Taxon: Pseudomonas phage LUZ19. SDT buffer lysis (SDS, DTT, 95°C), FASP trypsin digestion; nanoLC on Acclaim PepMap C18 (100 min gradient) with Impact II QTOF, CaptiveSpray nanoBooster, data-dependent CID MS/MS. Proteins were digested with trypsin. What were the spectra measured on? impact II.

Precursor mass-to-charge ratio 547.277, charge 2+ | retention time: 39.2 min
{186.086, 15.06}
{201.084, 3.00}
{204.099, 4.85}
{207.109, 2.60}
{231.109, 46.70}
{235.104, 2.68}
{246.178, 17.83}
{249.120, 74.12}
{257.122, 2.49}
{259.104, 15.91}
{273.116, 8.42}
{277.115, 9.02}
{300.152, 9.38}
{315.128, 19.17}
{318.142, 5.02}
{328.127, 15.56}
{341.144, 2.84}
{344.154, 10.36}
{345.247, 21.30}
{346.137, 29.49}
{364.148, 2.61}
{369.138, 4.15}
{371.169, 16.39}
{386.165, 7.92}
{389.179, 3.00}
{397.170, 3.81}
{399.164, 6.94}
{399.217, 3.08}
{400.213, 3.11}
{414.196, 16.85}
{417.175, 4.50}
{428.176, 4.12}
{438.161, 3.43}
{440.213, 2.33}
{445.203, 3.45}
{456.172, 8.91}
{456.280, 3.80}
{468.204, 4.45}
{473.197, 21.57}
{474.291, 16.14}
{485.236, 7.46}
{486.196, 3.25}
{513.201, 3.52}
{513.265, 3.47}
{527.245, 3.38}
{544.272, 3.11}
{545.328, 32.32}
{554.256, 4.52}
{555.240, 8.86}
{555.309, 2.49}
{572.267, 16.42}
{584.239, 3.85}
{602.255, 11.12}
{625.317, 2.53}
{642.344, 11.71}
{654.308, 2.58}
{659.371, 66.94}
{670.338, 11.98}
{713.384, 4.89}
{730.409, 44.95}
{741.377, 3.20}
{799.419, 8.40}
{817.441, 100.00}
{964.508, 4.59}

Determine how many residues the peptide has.
Number of residues: 10.

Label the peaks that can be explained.
  246.178 y2
  345.247 y3
  474.291 y4
  545.328 y5
  659.371 y6
  730.409 y7
  817.441 y8
  964.508 y9
  277.115 b2
  364.148 b3
  456.280 y4-18
  642.344 y6-17
  713.384 y7-17
  799.419 y8-18
  400.213 y8-18^2
  259.104 b2-18
  346.137 b3-18
  417.175 b4-18
  602.255 b6-18
  249.120 a2
  186.086 AN internal
  257.122 ANA internal
  273.116 SAN internal
  300.152 AEV internal
  315.128 NAE internal
  344.154 SANA internal
  386.165 ANAE internal
  414.196 NAEV internal

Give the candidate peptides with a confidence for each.
EFSANAEVVK
Confidence: 99%

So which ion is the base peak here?
The signal at m/z 817.441 is annotated y8: the last 8 residues (SANAEVVK), charge 1+.

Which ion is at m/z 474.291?
What appears at m/z 474.291 is y4, namely the last 4 residues (EVVK), charge 1+.

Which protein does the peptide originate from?
Internal virion protein (gp36, A9J7C3), residues 493 to 502.

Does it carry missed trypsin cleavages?
Missed cleavages: none.